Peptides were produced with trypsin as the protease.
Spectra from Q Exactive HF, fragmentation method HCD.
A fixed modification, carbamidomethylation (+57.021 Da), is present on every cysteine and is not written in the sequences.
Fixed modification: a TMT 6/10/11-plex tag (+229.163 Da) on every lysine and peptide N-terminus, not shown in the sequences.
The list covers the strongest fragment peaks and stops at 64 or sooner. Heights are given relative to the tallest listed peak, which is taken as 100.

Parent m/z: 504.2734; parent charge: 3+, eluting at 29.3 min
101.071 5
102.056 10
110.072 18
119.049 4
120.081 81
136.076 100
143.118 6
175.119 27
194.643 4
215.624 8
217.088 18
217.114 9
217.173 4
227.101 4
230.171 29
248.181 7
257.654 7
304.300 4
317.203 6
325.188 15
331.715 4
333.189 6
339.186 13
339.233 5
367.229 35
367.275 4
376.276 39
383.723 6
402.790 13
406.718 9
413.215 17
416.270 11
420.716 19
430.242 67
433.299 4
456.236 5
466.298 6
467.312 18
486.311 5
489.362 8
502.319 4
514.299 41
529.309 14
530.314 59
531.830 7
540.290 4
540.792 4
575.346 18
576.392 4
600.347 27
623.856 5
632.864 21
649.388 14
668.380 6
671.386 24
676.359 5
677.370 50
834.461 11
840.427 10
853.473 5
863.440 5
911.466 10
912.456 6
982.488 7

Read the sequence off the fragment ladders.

The 3+ precursor at m/z 504.2734 corresponds to a neutral mass of 1509.798 Da.

y series, read from the C-terminus, starting from water plus a proton (19.018):
y1 175.119: +156.101 = R
y3 333.189: +158.070 = a gap that fits A + S, or G + T (order open)
y4 430.242: +97.053 = P
y5 529.309: +99.067 = V
y6 600.347: +71.038 = A
y7 671.386: +71.039 = A
Step from the final y ion to the whole peptide (MH+): 839.42 = a gap that this step does not resolve

Starting from a proton (1.007), the b series reads from the N-terminus:
b1 367.229: +366.222 = H with the terminal +229.16
b2 514.299: +147.070 = F
b3 677.370: +163.071 = Y
b4 840.427: +163.057 = Y
b5 911.466: +71.039 = A
b6 982.488: +71.022 = A

So far the sequence reads HFYYAAVP{158.070}R, with masses in place of the unread parts.

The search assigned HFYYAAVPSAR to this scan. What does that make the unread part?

- SA: calculated 158.069, observed 158.070
The whole peptide comes to 1509.793 Da, against 1509.798 measured.

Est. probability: 0.99
Assignments: {"110.07": "imm(H)", "120.08": "imm(F)", "136.08": "imm(Y)", "175.12": "y1+", "215.62": "y4++", "230.17": "tag ion", "257.65": "b2++", "333.19": "y3+", "339.19": "b3++", "339.23": "a1+", "367.23": "b1+", "413.22": "y4-NH3+", "420.72": "b4++", "430.24": "y4+", "456.24": "b5++", "514.30": "b2+", "529.31": "y5+", "600.35": "y6+", "671.39": "y7+", "677.37": "b3+", "840.43": "b4+", "911.47": "b5+", "982.49": "b6+"}